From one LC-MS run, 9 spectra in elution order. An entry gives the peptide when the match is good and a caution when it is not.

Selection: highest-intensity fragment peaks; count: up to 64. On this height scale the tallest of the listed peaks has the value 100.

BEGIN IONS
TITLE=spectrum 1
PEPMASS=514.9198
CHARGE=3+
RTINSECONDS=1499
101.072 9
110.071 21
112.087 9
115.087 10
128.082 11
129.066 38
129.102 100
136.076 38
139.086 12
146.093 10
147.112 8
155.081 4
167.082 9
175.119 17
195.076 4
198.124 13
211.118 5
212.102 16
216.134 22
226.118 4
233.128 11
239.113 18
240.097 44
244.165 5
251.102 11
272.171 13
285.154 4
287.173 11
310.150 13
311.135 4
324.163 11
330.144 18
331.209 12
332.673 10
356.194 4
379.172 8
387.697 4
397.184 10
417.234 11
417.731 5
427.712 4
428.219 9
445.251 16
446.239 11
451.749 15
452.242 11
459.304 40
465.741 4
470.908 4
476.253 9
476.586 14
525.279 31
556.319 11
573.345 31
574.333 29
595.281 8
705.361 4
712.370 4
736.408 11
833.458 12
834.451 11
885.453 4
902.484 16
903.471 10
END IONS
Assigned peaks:
y1 +K 147.112
y4 +GVR 459.304
y5 +N 573.345
y5^2 287.173
y6 +Y 736.408
y7 +P 833.458
y7^2 417.234
y1-H2O 129.102
y5-NH3 556.319
y8-H3PO4 902.484
y8-H3PO4^2 451.749
b2-H2O 239.113
b2-NH3 240.097
b3-H2O 310.150
b3-NH3 311.135
b4-H2O 397.184
b5-H2O 525.279
a1 101.072
imm(R-NH3) 112.087
imm(Y) 136.076
Proposed peptide: QQASKS[Phospho]PYNGVRK
Match probability: 95%
Other possibilities: QQAS[Phospho]KSPYNGVRK, probability 5%
The peaks do not settle the modification site.
Chemical formula: C62H104N21O23P
Calculated mass: 1541.7352 Da
Explained intensity: 49%

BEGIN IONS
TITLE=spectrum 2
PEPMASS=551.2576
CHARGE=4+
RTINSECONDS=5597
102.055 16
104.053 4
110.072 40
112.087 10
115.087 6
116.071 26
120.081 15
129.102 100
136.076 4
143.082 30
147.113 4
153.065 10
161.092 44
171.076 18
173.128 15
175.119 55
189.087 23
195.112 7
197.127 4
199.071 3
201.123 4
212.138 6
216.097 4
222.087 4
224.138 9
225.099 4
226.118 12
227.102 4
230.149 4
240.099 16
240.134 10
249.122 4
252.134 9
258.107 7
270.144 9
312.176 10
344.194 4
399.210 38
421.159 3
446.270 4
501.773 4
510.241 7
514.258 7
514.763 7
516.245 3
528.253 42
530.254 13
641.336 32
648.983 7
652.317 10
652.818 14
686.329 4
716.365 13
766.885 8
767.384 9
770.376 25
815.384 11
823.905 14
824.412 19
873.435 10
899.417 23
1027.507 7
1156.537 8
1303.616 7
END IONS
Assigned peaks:
y1 +R 175.119
y2 +H 312.176
y3 +S 399.210
y4 +E 528.253
y5 +L 641.336
y6 +E 770.376
y7 +E 899.417
y8 +K 1027.507
y8^2 514.258
y9 +E 1156.537
y10^2 +F 652.317
y11^2 +K 716.365
y12^2 +T 766.885
y13^2 +N 823.905
y14^2 +V 873.435
b2 +TS 189.087
y4-H2O 510.241
y13-NH3^2 815.384
b2-H2O 171.076
b3-H3PO4 258.107
a2 161.092
TV-CO internal 173.128
TV internal 201.123
TK-H2O internal 212.138
NT internal 216.097
SH internal 225.099
TK internal 230.149
NTK internal 344.194
imm(E) 102.055
imm(H) 110.072
imm(R-NH3) 112.087
imm(F) 120.081
y8^2 iso1 514.763
y10^2 iso1 652.818
y12^2 iso1 767.384
y13^2 iso1 824.412
Proposed peptide: TSS[Phospho]TVNTKFEKEELESHR
Match probability: 55%
Other possibilities: TS[Phospho]STVNTKFEKEELESHR, probability 25%; TSST[Phospho]VNTKFEKEELESHR, probability 15%
The peaks do not settle the modification site.

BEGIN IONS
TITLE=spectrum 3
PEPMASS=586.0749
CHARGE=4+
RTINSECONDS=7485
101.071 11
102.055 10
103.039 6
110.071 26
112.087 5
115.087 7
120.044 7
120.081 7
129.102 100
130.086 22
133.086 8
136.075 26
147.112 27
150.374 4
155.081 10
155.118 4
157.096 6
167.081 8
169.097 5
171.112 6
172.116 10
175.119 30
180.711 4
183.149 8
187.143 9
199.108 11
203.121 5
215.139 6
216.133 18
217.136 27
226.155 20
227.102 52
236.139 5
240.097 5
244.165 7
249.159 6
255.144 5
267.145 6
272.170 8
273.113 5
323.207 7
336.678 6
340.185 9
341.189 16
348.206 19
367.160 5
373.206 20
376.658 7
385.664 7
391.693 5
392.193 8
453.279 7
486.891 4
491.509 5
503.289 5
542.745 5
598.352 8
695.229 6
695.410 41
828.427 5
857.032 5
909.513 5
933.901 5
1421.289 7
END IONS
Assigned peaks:
y1 +K 147.112
y3 +PE 373.206
y5 +PK 598.352
y6 +P 695.410
y6^2 348.206
b2 +SK 216.133
b6^2 385.664
y1-H2O 129.102
y1-NH3 130.086
b2-NH3 199.108
b6-H3PO4^2 336.678
b6-H2O^2 376.658
PPK internal 323.207
PGLGK internal 453.279
imm(E) 102.055
Proposed peptide: SKS[Phospho]C[Carbamidomethyl]KVPGLGKPLTLPPKPEK
Match probability: 85%
Chemical formula: C102H178N27O31PS
Calculated mass: 2340.2640 Da
Explained intensity: 40%

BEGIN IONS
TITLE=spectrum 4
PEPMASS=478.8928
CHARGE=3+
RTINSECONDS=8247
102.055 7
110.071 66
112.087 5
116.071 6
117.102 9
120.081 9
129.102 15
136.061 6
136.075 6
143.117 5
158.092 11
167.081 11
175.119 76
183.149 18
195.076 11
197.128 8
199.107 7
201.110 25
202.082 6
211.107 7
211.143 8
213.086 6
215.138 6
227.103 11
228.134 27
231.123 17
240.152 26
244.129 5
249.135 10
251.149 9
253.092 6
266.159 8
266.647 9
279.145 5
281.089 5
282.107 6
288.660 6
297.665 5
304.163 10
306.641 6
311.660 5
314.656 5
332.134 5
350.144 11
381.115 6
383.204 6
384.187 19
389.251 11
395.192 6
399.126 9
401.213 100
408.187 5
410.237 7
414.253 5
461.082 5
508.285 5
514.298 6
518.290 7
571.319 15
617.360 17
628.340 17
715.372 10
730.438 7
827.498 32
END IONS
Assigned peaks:
y1 +R 175.119
y2 +E 304.163
y3 +P 401.213
y3^2 201.110
y4 +L 514.298
y5 +G 571.319
y6 +G 628.340
y7 +S 715.372
b2 +VQ 228.134
y1-NH3 158.092
y3-H2O 383.204
y3-NH3 384.187
b2-NH3 211.107
b4-H3PO4 410.237
LP-CO internal 183.149
PE-CO internal 199.107
SGG internal 202.082
LP internal 211.143
PD internal 213.086
PE internal 227.103
IS[Phospho]-CO internal 253.092
IS[Phospho] internal 281.089
imm(E) 102.055
imm(R-NH3) 112.087
Proposed peptide: VQIS[Phospho]PDSGGLPER
Match probability: 98%
Chemical formula: C57H96N17O24P
Calculated mass: 1433.6552 Da
Explained intensity: 50%
Looks chimeric with: KHLEINPDHPIVETLR, charge 4, m/z 478.52; its peaks: b2 266.159, y3 389.251, b4 508.285, y4 518.290, y5 617.360, y7 827.498

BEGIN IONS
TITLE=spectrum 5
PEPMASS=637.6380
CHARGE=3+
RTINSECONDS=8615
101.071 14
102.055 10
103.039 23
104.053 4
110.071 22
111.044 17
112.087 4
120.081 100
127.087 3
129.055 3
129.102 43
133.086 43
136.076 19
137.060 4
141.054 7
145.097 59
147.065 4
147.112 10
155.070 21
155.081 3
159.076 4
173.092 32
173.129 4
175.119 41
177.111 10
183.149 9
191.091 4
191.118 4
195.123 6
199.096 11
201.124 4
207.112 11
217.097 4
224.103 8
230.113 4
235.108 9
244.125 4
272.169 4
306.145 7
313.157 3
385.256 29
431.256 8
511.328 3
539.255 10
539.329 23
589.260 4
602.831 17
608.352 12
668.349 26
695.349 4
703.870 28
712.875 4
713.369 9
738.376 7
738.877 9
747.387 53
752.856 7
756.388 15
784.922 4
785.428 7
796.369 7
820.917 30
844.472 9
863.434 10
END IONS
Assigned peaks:
y1 +R 175.119
y3 +PL 385.256
y13^2 752.856
y14^2 +S 796.369
b2 +TA 173.092
y6-H3PO4 608.352
y8-H3PO4^2 431.256
y11-H3PO4^2 602.831
y12-H3PO4^2 668.349
y13-H3PO4^2 703.870
y14-H3PO4^2 747.387
y15-H3PO4^2 820.917
b2-H2O 155.081
a2 145.097
SA internal 159.076
FS-CO internal 207.112
FS-H2O internal 217.097
TQ internal 230.113
FS internal 235.108
AFS internal 306.145
imm(Q) 101.071
imm(M) 104.053
imm(R-NH3) 112.087
imm(F) 120.081
Proposed peptide: TAFSAMTQNPRPGS[Phospho]PLR
Match probability: 99%
Chemical formula: C78H128N25O27PS
Calculated mass: 1909.8870 Da
Explained intensity: 55%

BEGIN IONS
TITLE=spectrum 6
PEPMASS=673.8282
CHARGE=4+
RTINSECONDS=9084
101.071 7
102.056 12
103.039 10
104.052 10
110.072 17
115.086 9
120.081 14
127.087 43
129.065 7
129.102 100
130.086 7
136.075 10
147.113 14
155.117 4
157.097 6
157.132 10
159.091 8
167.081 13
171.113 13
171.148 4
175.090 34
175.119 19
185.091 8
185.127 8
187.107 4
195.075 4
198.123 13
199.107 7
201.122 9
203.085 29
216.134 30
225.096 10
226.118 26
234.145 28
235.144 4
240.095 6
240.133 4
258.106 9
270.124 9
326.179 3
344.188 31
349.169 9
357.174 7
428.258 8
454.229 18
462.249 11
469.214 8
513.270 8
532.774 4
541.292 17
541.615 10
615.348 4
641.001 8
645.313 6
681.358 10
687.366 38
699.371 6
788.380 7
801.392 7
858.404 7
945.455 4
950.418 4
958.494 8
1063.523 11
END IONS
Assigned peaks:
y1 +K 147.113
y2 +S 234.145
y3 +D 349.169
y3^2 175.090
y4 +L 462.249
y6 +PQ 687.366
y6^2 344.188
y9 +SGN 945.455
y1-H2O 129.102
y1-NH3 130.086
y2-H2O 216.134
b2-H3PO4 198.123
b3-H3PO4 326.179
QEV internal 357.174
PQLD internal 454.229
imm(Q) 101.071
imm(E) 102.056
imm(M) 104.052
Proposed peptide: S[Phospho]KQEVMVRPPTVMSPSGNPQLDSK
Match probability: 55%
Other possibilities: SKQEVMVRPPTVMS[Phospho]PSGNPQLDSK, probability 25%
The peaks do not settle the modification site.

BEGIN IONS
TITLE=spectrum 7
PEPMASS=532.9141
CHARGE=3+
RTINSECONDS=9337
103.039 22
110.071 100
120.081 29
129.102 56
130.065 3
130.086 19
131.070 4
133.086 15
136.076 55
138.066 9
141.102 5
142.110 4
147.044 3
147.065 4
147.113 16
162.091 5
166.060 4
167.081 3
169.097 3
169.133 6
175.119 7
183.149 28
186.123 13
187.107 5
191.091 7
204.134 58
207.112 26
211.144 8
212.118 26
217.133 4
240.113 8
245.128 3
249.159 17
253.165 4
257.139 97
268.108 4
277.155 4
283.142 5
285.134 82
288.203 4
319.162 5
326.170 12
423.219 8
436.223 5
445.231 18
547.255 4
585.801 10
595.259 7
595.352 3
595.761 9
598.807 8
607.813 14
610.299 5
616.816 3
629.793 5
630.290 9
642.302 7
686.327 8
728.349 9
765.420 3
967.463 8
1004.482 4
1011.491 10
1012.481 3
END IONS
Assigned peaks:
y1 +K 147.113
y2 +G 204.134
y3 +D 319.162
b2 +HF 285.134
b5 +PLD 610.299
y1-H2O 129.102
y1-NH3 130.086
y2-H2O 186.123
y2-NH3 187.107
y8-H3PO4^2 445.231
y9-H3PO4 1004.482
y11-H3PO4^2 607.813
a2 257.139
PL-CO internal 183.149
PL internal 211.144
FP-CO internal 217.133
FP internal 245.128
PLD internal 326.170
PLDLR internal 595.352
imm(H) 110.071
imm(F) 120.081
Proposed peptide: HFPLDLRTS[Phospho]MDGK
Match probability: 65%
Other possibilities: HFPLDLRT[Phospho]SMDGK, probability 35%
The peaks do not settle the modification site.

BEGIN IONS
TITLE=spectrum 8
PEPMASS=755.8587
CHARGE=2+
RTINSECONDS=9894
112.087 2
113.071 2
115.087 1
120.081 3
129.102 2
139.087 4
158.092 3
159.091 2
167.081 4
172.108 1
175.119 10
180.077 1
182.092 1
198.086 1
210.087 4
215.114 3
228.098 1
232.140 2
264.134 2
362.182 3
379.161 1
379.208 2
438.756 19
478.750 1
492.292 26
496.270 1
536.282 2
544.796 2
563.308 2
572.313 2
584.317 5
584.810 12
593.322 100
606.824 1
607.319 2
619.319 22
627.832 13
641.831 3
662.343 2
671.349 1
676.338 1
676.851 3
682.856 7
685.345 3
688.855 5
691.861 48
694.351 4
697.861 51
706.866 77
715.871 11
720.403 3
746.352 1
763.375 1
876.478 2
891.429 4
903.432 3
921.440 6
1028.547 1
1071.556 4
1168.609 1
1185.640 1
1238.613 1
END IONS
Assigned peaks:
y1 +R 175.119
y2 +G 232.140
y3 +F 379.208
y4 +I 492.292
y5 +D 607.319
y6 +I 720.403
y7^2 +R 438.756
y8^2 +D 496.270
y9^2 +P 544.796
y10 +P 1185.640
y10^2 593.322
y1-NH3 158.092
y2-NH3 215.114
y3-NH3 362.182
y9-NH3 1071.556
y9-NH3^2 536.282
y10-NH3 1168.609
y10-H2O^2 584.317
y10-NH3^2 584.810
y11-H3PO4^2 627.832
y12-H3PO4^2 671.349
b3-H3PO4 228.098
b9-H3PO4 921.440
b12-H3PO4 1238.613
parent-H3PO4^2 706.866
PPDRID internal 694.351
imm(R-NH3) 112.087
imm(F) 120.081
Proposed peptide: ASS[Phospho]PPDRIDIFGR
Match probability: 98%
Chemical formula: C62H100N19O23P
Calculated mass: 1509.6977 Da
Explained intensity: 61%

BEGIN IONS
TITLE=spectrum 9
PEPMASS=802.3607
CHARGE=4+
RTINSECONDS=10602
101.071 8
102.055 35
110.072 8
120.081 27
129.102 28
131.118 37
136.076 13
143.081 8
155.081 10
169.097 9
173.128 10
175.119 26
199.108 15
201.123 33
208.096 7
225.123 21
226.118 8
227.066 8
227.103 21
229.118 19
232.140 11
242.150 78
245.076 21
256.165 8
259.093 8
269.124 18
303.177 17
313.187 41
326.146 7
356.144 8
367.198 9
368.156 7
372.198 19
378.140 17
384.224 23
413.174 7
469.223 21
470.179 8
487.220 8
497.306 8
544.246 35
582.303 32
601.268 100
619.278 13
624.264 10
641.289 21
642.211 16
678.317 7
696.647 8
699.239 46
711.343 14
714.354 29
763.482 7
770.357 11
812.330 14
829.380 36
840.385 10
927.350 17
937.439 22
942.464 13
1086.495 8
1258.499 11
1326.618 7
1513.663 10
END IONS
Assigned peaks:
y1 +R 175.119
y2 +G 232.140
y3 +A 303.177
y4 +S[Phospho] 470.179
y7 +GGD 699.239
y8 +L 812.330
y9 +D 927.350
b2 +LQ 242.150
b3 +A 313.187
b4 +A 384.224
b5 +L 497.306
b13 1326.618
y4-H3PO4 372.198
y5-H3PO4 487.220
y6-H3PO4 544.246
y7-H3PO4 601.268
y8-H3PO4 714.354
y9-H3PO4 829.380
y10-H3PO4 942.464
b2-NH3 225.123
b4-NH3 367.198
AA internal 143.081
PG internal 155.081
PA internal 169.097
SL-CO internal 173.128
EP-CO internal 199.108
SL internal 201.123
DE-H2O internal 227.066
EP internal 227.103
LD internal 229.118
DE internal 245.076
AAL internal 256.165
EE internal 259.093
PGN internal 269.124
PGNG internal 326.146
imm(Q) 101.071
imm(E) 102.055
Proposed peptide: LQAALDDEEAGGRPAMEPGNGSLDLGGDS[Phospho]AGR
Match probability: 90%
Chemical formula: C126H205N40O54PS
Calculated mass: 3205.3983 Da
Explained intensity: 67%

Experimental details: The sample was prepared from Homo sapiens. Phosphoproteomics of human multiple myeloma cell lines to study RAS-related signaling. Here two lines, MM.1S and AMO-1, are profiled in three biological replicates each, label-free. Conditions of this sample: health: multiple myeloma; strain: AMO-1; extract: phosphopeptide enrichment (Fe3+-IMAC). Proteins were proteolysed with trypsin. Instrument used: Q Exactive Plus. Fragmentation used: HCD.